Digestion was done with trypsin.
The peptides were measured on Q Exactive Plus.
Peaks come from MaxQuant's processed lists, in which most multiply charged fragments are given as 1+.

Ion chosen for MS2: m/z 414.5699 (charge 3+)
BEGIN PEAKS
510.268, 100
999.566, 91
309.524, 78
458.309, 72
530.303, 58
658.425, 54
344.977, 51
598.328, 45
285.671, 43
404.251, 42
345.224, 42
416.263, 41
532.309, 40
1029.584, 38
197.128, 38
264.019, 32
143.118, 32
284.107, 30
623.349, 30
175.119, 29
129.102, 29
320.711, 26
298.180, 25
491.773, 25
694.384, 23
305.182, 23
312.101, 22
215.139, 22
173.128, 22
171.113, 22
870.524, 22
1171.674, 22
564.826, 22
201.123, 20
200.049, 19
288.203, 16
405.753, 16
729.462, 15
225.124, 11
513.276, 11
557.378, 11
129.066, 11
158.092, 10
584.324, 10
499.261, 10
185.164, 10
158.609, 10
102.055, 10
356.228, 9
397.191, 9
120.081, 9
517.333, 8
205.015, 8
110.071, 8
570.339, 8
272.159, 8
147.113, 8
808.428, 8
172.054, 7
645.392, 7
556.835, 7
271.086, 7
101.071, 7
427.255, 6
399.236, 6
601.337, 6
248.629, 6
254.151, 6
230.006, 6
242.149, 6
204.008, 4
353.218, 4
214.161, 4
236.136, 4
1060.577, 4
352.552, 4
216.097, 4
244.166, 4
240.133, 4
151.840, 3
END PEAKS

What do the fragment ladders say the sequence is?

Precursor (3+) at m/z 414.5699: neutral mass 1240.688 Da.

y series, read from the C-terminus, starting from water plus a proton (19.018):
y1 175.119: +156.101 = R
y2 288.203: +113.084 = L/I
y3 345.224: +57.021 = G
y4 416.263: +71.039 = A
y5 530.303: +114.040 = N
y6 601.337: +71.034 = A
y8 870.524: +269.187 = maybe L/I + R; order not shown
y9 999.566: +129.042 = E
From the last y ion up to MH+: 242.13 = maybe E + L/I, or K + N; order not shown

Reading, N- to C-terminus: [gap 242.13]E[gap 269.187]ANAGLR (unresolved stretches are given as masses). L is written for L/I.

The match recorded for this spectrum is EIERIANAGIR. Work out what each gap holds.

- EI: calculated 242.127, observed 242.13
- RI: calculated 269.185, observed 269.187
The whole peptide comes to 1240.689 Da, against 1240.688 measured.

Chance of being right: 99%
Fragment assignments:
- a1, 102.055
- y1-17, 158.092
- y1, 175.119
- a2, 215.139
- b2-18, 225.124
- internal-AGI, 242.149
- y2, 288.203
- y3, 345.224
- y4-17, 399.236
- y4, 416.263
- y8-17^2, 427.255
- y9-17^2, 491.773
- b4-18, 510.268
- y5-17, 513.276
- y5, 530.303
- y10^2, 556.835
- y6-17, 584.324
- y6, 601.337
- b5-18, 623.349
- b6-18, 694.384
- b7-18, 808.428
- y8, 870.524
- y9, 999.566